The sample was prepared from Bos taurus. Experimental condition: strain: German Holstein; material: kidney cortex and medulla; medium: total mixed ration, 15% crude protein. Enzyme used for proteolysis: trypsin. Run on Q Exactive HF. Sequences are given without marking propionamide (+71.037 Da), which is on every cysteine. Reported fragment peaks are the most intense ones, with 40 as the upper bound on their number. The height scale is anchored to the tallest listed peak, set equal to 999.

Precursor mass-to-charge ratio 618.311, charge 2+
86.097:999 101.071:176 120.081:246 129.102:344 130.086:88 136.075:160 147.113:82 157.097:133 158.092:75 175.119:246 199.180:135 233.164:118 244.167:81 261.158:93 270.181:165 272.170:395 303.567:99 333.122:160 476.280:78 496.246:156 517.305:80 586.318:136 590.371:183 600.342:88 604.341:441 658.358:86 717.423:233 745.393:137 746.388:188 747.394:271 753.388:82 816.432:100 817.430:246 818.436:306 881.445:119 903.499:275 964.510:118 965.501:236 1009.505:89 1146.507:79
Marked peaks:
- imm L/I, 86.097
- imm Q, 101.071
- a_2, 158.092
- y_1, 175.119
- b_3, 333.122
- y_4, 517.305
- y_5, 604.341
- y_6, 717.423
- y_7, 903.499
Sequence: NAM(+15.99)WLSTIQR (prob. 0.99)
Calculated monoisotopic mass: 1234.6128 Da | Intensity explained: 36% | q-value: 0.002
Further peaks fit a co-eluting peptide: GVLFASGQNLAR (2+), giving b_2 157.097, b_3 270.181, y_6 658.358, y_7 745.393, y_8 816.432